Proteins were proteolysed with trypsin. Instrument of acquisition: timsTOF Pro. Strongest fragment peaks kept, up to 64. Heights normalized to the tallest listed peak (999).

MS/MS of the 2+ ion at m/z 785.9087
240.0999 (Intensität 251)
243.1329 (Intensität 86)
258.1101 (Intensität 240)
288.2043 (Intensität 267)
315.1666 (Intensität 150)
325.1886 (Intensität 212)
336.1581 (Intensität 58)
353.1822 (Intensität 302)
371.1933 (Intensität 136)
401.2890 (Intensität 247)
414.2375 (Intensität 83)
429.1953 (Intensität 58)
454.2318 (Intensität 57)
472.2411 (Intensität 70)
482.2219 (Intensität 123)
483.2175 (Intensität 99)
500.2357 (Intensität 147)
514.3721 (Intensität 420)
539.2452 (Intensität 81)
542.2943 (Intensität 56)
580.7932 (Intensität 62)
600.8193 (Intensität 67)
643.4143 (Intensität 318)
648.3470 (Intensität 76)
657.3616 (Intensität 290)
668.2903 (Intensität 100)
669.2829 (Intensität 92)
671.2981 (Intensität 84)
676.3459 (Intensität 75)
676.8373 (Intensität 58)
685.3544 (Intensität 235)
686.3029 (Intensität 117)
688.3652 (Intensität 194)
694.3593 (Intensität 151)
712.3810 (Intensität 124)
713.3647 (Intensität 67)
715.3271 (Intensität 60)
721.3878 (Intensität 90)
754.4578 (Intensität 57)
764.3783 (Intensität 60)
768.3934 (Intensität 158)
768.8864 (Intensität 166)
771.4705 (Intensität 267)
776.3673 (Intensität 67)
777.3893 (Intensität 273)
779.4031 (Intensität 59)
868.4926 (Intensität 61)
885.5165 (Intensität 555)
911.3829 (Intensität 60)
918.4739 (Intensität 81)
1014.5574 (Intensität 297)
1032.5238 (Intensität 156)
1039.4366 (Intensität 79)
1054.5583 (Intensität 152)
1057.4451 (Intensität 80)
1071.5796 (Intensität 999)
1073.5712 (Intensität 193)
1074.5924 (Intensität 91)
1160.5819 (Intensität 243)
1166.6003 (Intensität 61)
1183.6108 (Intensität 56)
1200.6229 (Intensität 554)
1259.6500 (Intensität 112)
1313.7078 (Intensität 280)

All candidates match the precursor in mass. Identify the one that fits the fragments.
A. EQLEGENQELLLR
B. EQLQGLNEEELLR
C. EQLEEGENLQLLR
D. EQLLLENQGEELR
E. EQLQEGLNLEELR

Option A. b and y ions matched to peaks: 18 for A, 9 for B, 13 for C, 8 for D and 8 for E.

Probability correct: 99%
Marked peaks: b2-H2O at 240.10, internal LE at 243.13, b2 at 258.11, y2 at 288.20, b3-H2O at 353.18, b3 at 371.19, y3 at 401.29, internal LEGE at 429.20, a4 at 472.24, b4-H2O at 482.22, b4 at 500.24, y4 at 514.37, b5-H2O at 539.25, y10 2+ at 600.82, y5 at 643.41, y11-H2O 2+ at 648.35, y11 2+ at 657.36, b6-H2O at 668.29, b6 at 686.30, y12-H2O 2+ at 712.38, y12 2+ at 721.39, y6 at 771.47, precursor-NH3 2+ at 777.39, y7-NH3 at 868.49, y7 at 885.52, b8-NH3 at 911.38, y8 at 1014.56, b9-H2O at 1039.44, y9-NH3 at 1054.56, b9 at 1057.45, y9 at 1071.58, y10 at 1200.62, y11 at 1313.71